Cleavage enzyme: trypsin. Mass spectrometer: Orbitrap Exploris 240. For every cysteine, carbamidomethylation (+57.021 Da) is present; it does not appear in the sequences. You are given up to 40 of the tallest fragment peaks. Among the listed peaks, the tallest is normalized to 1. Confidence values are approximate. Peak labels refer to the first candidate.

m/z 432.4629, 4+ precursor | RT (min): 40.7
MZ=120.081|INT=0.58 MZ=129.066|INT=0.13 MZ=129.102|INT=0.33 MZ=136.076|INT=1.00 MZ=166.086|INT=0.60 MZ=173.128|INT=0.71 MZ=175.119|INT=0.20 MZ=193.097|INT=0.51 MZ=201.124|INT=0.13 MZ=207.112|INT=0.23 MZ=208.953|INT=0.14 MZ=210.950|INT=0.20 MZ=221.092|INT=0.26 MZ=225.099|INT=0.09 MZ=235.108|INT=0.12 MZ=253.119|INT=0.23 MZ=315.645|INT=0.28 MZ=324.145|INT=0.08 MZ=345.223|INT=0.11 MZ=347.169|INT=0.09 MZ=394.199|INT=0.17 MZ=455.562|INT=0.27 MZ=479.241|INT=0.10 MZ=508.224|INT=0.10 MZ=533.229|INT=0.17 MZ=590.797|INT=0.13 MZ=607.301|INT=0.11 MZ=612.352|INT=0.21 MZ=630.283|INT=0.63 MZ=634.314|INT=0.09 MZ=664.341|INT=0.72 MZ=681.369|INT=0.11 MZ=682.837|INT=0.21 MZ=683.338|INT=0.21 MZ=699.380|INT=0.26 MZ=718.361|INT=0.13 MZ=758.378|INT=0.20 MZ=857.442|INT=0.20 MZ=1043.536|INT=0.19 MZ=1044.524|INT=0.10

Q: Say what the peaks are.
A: y1 (175.119) | y3 (347.169) | y5 (533.229) | y6 (630.283) | y6++ (315.645) | y7 (758.378) | y8 (857.442) | y9 (1043.536) | y10++ (590.797) | y10+++ (394.199) | y11++ (634.314) | y12++ (682.837) | y12+++ (455.562) | y13++ (718.361) | y13+++ (479.241) | b2 (129.066) | int GY-CO (193.097) | int YA-CO (207.112) | int GY (221.092) | int SH (225.099) | int YA (235.108) | int HW (324.145) | int PSHWV (607.301) | imm Y (136.076) | y12++ isotope (683.338)

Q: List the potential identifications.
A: AGYAPSHWVKPGEGDR
Match probability: 0.99
Other contenders: nothing close

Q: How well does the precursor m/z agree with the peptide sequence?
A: m/z calculated: 432.4629. Resulting error: +0.1 ppm.

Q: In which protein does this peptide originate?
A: PRp27-like protein (OLEA9_A082513, I6ZPI0), residues 154 to 169 (not unique: other genes encoding it, 1).